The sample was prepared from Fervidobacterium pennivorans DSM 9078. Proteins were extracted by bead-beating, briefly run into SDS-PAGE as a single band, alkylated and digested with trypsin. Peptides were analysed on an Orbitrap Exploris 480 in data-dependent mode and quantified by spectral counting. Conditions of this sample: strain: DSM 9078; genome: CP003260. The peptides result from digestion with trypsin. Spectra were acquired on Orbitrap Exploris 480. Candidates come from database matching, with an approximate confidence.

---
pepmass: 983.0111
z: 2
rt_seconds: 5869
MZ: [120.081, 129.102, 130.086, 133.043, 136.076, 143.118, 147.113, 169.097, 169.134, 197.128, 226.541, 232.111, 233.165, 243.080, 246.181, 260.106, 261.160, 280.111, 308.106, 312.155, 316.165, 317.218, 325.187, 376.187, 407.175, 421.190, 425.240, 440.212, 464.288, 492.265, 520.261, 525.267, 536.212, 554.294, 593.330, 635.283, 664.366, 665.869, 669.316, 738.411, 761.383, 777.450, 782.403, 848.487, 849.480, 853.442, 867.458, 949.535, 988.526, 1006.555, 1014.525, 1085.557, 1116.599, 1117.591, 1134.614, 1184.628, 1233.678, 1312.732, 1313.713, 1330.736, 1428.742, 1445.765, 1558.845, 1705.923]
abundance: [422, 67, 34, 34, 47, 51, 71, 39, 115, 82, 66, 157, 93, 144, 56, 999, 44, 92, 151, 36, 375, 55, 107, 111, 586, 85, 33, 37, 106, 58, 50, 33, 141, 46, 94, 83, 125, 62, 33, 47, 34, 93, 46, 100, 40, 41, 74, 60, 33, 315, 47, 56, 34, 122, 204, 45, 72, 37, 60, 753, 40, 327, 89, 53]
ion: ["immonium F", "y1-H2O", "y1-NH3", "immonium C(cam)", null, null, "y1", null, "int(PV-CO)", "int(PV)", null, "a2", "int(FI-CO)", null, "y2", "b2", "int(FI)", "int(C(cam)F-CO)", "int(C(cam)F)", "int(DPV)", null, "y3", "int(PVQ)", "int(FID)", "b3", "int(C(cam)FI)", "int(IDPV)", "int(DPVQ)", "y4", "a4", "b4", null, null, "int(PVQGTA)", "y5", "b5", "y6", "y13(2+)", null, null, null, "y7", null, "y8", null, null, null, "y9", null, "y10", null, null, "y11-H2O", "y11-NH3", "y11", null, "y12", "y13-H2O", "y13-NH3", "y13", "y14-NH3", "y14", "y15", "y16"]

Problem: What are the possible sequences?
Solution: VC(cam)FIDPVQGTALAEFAVK
Probability correct: 99%
Close rivals: -

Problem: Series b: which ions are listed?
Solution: b2, b3, b4 and b5.

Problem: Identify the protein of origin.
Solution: Amino acid/amide ABC transporter substrate-binding protein, HAAT family (Ferpe_1258, H9UCU5), residues 136 to 153.

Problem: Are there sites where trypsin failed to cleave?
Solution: Count: 0.